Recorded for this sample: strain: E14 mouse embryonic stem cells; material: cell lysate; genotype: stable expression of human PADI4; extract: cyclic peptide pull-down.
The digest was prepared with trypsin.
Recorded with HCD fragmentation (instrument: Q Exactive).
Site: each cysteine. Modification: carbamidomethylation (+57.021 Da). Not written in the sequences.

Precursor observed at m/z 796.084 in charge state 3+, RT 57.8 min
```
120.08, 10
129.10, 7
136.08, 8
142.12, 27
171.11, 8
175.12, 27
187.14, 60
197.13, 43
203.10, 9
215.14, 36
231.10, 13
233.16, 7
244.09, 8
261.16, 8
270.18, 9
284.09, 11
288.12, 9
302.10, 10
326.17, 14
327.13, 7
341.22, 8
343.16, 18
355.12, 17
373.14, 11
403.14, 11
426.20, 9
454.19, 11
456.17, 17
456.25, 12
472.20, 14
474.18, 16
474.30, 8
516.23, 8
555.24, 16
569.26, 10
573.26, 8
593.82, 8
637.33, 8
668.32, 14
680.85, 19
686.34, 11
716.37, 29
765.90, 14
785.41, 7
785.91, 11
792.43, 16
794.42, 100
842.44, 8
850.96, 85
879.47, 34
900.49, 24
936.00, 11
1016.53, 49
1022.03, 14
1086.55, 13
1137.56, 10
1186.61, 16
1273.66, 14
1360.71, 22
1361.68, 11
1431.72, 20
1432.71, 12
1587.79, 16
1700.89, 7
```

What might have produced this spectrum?
ITEGDAVIGVASSGLHSNGFSLVR (confidence 0.99)

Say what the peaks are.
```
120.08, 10 imm(F)
129.10, 7 none
136.08, 8 none
142.12, 27 none
171.11, 8 internal AV
175.12, 27 y1
187.14, 60 a2
197.13, 43 b2-H2O
203.10, 9 internal TE-CO
215.14, 36 b2
231.10, 13 internal TE
233.16, 7 none
244.09, 8 internal GDA
261.16, 8 none
270.18, 9 internal VIG
284.09, 11 internal EGD-H2O
288.12, 9 internal TEG
302.10, 10 internal EGD
326.17, 14 b3-H2O
327.13, 7 none
341.22, 8 internal AVIG
343.16, 18 internal GDAV
355.12, 17 none
373.14, 11 internal EGDA
403.14, 11 internal TEGD
426.20, 9 none
454.19, 11 none
456.17, 17 none
456.25, 12 none
472.20, 14 none
474.18, 16 none
474.30, 8 y4
516.23, 8 b5
555.24, 16 none
569.26, 10 b6-H2O
573.26, 8 none
593.82, 8 y11^2+
637.33, 8 y12^2+
668.32, 14 b7-H2O
680.85, 19 y13^2+
686.34, 11 b7
716.37, 29 y14^2+
765.90, 14 y15^2+
785.41, 7 y16-H2O^2+
785.91, 11 y16-NH3^2+
792.43, 16 y7
794.42, 100 y16^2+
842.44, 8 y17-NH3^2+
850.96, 85 y17^2+
879.47, 34 y8
900.49, 24 y18^2+
936.00, 11 y19^2+
1016.53, 49 y9
1022.03, 14 y21^2+
1086.55, 13 y22^2+
1137.56, 10 none
1186.61, 16 y11
1273.66, 14 y12
1360.71, 22 y13
1361.68, 11 none
1431.72, 20 y14
1432.71, 12 none
1587.79, 16 none
1700.89, 7 y17
```

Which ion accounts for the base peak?
The ion y16^2+ gives the peak at m/z 794.42; it corresponds to the last 16 residues (GVASSGLHSNGFSLVR), charge 2+.

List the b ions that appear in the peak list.
b2, b5 and b7.